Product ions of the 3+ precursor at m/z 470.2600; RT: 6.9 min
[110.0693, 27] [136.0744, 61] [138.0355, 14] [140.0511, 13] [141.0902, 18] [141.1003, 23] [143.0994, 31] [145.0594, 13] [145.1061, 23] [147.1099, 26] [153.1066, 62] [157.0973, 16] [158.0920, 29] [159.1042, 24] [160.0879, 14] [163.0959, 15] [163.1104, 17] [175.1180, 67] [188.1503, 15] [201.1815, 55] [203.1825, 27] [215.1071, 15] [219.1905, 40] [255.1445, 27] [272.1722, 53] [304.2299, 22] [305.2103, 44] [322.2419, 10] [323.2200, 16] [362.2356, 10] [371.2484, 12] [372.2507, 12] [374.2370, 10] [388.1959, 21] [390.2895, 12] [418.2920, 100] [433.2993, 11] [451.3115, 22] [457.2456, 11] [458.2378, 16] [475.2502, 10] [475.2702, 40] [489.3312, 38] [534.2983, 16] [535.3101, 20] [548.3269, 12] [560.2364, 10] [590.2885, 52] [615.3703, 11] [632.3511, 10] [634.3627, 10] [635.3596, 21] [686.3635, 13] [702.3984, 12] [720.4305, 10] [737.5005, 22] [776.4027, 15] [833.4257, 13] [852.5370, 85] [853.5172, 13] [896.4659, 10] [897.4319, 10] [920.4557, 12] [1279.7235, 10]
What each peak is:
158.0920,y1-NH3
175.1180,y1
418.2920,b1
458.2378,y4-NH3
475.2702,y4
489.3312,b2
590.2885,y5
615.3703,b4-H2O
720.4305,b5
776.4027,y7
833.4257,y8
920.4557,y9
Likeliest peptide: [+304.2054]-LASGSVDQTAR (99%)
Modified residues: an iTRAQ 8-plex tag on the N-terminus; Precursor mass error: -3.0 ppm; Matched intensity: 26%; Cleavages seen: 8 of 10; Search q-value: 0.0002; Stretches of unproven order: Q8-A10

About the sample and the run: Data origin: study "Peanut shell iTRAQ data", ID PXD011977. Organism: Arachis hypogaea. Sample conditions: run type: fraction series; material: shell; extract: high-pH reversed-phase peptide fraction; itraq channels: mixed treatment conditions. Protease used: trypsin. Mass spectrometer used: TripleTOF 5600.